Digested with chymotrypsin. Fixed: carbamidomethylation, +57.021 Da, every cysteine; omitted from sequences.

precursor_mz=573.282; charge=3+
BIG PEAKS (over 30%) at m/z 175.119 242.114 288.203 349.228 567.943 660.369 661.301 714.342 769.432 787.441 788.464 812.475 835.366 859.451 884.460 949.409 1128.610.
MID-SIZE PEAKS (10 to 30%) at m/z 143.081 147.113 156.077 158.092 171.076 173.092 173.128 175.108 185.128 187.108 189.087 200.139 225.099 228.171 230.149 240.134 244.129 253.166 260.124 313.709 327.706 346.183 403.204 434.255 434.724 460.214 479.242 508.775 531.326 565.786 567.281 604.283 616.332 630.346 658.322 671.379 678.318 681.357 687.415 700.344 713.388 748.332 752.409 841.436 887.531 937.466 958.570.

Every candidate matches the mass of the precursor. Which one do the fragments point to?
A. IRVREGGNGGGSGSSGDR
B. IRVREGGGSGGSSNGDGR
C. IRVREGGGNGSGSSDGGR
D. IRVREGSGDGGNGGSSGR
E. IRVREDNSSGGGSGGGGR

E = IRVREDNSSGGGSGGGGR. b and y ions matched: 2 for A, 2 for B, 2 for C, 4 for D and 11 for E.

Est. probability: 99%
Identified fragments:
- 175.119: y1
- 346.183: y4
- 403.204: y5
- 604.283: y8
- 661.301: y9
- 748.332: y10
- 835.366: y11
- 949.409: y12
- 327.706: b5 2+
- 769.432: b6
- 658.322: b13 2+
- 158.092: y1-NH3
- 253.166: b2-NH3
- 752.409: b6-NH3
- 678.318: b14-NH3 2+
- 567.281: precursor-H2O 3+